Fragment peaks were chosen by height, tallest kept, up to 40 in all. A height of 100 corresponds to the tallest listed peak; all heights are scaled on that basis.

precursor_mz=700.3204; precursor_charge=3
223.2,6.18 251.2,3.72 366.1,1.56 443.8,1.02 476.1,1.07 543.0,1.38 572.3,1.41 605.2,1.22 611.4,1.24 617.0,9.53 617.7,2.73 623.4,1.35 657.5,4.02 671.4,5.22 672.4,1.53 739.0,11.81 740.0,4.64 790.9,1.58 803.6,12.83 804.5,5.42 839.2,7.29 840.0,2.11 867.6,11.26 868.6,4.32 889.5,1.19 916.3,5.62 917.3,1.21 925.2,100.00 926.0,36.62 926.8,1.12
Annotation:
- 657.5: y11²⁺
- 739.0: y12²⁺
- 803.6: y13²⁺
- 839.2: y14²⁺
- 867.6: y15²⁺
- 925.2: y16²⁺
- 617.0: y16³⁺
- 671.4: y17³⁺
- 251.2: b2
- 223.2: a2
Rank 1: SYN(deam)GAEYNDVVGKEPNWR, 98%
Modifications: deamidation on N3; Calculated monoisotopic mass: 2097.9392 Da; Precursor mass error: +0.1 ppm; Matched intensity: 69%; Bond coverage: 7 of 17; Measured neutral mass: 2097.939 Da; Residues the ladder does not order: N8-R18

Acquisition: Species sampled: Arabidopsis thaliana. Proteins were digested with trypsin. Measured on LTQ Orbitrap Velos. Fragment m/z values are accurate only to about 0.5.